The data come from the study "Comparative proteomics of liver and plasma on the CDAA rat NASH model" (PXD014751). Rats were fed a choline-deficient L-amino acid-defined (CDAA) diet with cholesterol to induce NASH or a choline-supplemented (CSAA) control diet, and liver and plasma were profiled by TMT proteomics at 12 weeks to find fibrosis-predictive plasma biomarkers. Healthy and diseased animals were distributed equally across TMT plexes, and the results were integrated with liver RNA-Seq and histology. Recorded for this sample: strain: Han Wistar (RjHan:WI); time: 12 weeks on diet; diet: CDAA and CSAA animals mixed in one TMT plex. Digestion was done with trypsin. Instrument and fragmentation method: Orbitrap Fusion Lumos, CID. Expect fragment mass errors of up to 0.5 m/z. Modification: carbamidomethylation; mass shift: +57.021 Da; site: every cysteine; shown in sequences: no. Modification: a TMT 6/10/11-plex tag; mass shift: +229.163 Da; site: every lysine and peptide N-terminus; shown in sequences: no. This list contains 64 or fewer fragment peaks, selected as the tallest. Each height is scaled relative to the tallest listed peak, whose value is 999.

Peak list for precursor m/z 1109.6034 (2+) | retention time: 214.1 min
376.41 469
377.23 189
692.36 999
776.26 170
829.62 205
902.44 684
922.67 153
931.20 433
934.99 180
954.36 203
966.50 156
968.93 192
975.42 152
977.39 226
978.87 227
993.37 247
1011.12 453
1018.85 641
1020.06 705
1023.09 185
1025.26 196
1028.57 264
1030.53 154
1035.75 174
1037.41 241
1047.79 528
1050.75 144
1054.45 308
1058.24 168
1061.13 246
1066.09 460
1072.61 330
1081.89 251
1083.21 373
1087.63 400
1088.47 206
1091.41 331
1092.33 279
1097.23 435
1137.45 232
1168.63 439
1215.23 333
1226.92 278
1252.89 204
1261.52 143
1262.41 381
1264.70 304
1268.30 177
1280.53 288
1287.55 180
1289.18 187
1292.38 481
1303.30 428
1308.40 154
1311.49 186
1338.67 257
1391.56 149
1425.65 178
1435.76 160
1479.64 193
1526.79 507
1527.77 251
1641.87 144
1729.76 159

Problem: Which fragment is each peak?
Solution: 376.41 [y1+], 966.50 [y6+], 1168.63 [y8+], 1338.67 [y10+], 1425.65 [y11+], 1526.79 [y12+], 1641.87 [y13+], 692.36 [b4+], 1050.75 [b8+], 1137.45 [b9+], 1729.76 [b14+], 1527.77 [y12+ isotope]

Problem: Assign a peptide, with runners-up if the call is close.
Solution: FSIDTSGISDYSLNIK
Confidence: high
Runners-up: n/a

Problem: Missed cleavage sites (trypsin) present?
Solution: Zero missed sites.

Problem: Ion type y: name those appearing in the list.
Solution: y1, y6, y8, y10, y11, y12 and y13.

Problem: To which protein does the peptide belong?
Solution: Murinoglobulin 1 like 1 (Mug5, A0A8I5Y1T7), residues 394 to 409.